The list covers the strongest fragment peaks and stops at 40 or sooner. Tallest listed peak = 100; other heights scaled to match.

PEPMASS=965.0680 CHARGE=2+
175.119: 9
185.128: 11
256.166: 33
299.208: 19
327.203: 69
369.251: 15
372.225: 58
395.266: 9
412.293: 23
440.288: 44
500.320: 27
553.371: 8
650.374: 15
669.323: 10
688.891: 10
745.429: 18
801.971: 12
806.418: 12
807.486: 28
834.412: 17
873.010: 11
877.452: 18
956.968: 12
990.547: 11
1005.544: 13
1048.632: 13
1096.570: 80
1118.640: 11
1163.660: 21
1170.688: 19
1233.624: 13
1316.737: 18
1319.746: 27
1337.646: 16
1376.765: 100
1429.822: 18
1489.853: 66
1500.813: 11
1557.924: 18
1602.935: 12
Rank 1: LAAAILGGVDQIH[Carbamidomethyl]IKPGAK
Estimated confidence: probable, 90%
Modifications: carbamidomethylation on H13 | Formula: C87H149N25O24 | Mass error: +0.4 ppm | Protein: rRNA 2'-O-methyltransferase fibrillarin (FBL, P22087) | Taxon: Homo sapiens | Order not fixed by the main ion series: L1-A2, G8-V9, Q11-I12, P16-K19
Assigned peaks: {"185.13": "b2", "256.17": "b3", "299.21": "a4", "327.20": "b4", "369.25": "internal AAIL", "372.23": "y4", "412.29": "a5", "440.29": "b5", "500.32": "y5", "553.37": "b6", "688.89": "y13++", "745.43": "y14++", "801.97": "y15++", "807.49": "y7", "873.01": "y17++", "1048.63": "y9", "1163.66": "y10", "1316.74": "b13", "1319.75": "y12", "1376.77": "y13", "1429.82": "b14", "1489.85": "y14", "1557.92": "b15", "1602.94": "y15"}

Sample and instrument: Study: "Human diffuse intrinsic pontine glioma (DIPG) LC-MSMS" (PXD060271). The sample is from Homo sapiens. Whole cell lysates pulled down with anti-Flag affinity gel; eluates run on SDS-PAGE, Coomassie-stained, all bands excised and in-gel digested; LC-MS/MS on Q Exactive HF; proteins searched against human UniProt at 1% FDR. The sample: material: cells; extract: anti-Flag immunoprecipitation. Proteins were digested with trypsin. Fragmentation was carried out by HCD, with Q Exactive HF as the instrument.